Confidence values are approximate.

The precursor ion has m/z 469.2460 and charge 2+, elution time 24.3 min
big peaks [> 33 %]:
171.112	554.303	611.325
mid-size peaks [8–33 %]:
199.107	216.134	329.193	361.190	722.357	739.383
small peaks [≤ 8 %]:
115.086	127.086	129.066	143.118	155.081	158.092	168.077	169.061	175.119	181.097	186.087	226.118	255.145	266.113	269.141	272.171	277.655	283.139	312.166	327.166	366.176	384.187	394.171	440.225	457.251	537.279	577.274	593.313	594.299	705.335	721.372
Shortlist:
  [Formyl]-GIQGPQGPR (prob. 85%)
Modified residues: formylation on the N-terminus | Chemical formula: C39H64N14O13 | Calculated mass: 936.4777 Da | Mass error: -0.3 ppm | Cleavages seen: 7 of 8 | Precursor neutral mass: 936.477 Da
Interpreted peaks: y1 = 175.119, y2 = 272.171, y3 = 329.193, y4 = 457.251, y5 = 554.303, y5(2+) = 277.655, y6 = 611.325, y7 = 739.383, b2 = 199.107, b3 = 327.166, b4 = 384.187, y1-NH3 = 158.092, y2-NH3 = 255.145, y3-NH3 = 312.166, y4-NH3 = 440.225, y5-NH3 = 537.279, y5-NH3(2+) = 269.141, y6-NH3 = 594.299, y7-NH3 = 722.357, b2-H2O = 181.097, b4-H2O = 366.176, a2 = 171.112, internal-GP-CO = 127.086, internal-GP = 155.081, internal-QG = 186.087, internal-PQ = 226.118, internal-QGP = 283.139

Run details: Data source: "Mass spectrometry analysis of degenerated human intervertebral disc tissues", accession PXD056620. Sample origin: Homo sapiens. FFPE sections lysed in SDS/TEAB, sonicated, S-Trap trypsin digestion, R3 desalting; nanoLC (UltiMate 3000) on Q Exactive HF Orbitrap, DDA, label-free. The sample: material: intervertebral disc; clinical group: degenerative disc disease. Digested with trypsin. The peptide ions were fragmented by HCD; the mass spectrometer was Q Exactive HF.